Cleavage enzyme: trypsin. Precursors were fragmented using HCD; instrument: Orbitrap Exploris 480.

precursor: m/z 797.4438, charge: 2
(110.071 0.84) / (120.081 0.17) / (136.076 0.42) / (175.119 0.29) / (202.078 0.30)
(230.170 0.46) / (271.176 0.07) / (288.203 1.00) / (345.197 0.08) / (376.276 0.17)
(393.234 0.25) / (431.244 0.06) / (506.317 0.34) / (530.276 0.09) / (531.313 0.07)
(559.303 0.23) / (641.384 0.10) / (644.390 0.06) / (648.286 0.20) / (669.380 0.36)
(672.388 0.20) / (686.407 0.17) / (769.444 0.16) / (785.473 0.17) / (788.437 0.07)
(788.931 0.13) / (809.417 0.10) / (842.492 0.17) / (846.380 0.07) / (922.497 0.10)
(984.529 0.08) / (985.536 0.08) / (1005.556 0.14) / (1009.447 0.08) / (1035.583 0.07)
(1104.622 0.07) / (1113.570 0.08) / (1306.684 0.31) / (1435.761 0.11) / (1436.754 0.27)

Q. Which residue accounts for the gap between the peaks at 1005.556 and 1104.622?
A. The distance between the peaks is 99.066, which fits the residue mass of valine (V), 99.068.

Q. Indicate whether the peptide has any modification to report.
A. Yes, list a TMT 6/10/11-plex tag on the N-terminus.

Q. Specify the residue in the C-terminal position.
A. That is arginine (R).

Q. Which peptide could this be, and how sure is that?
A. [+229.1629]-SNQILGYVSDLR
P(correct): 99%
Could also be: nothing close

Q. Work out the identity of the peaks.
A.
- Imm-Y, 136.076
- y1, 175.119
- tag ion, 230.170
- y2-NH3, 271.176
- y2, 288.203
- b2, 431.244
- a3, 531.313
- b3, 559.303
- a4, 644.390
- b4, 672.388
- b5, 785.473
- p-H2O++, 788.437
- p-NH3++, 788.931
- y7, 809.417
- b6, 842.492
- y8, 922.497
- b7, 1005.556
- y9, 1035.583
- b8, 1104.622
- b10, 1306.684

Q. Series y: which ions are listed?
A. y1, y2, y7, y8 and y9.

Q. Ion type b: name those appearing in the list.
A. b2, b3, b4, b5, b6, b7, b8 and b10.

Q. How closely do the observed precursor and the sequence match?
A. The calculated m/z equals 797.4435; accordingly, the error equals +0.3 ppm.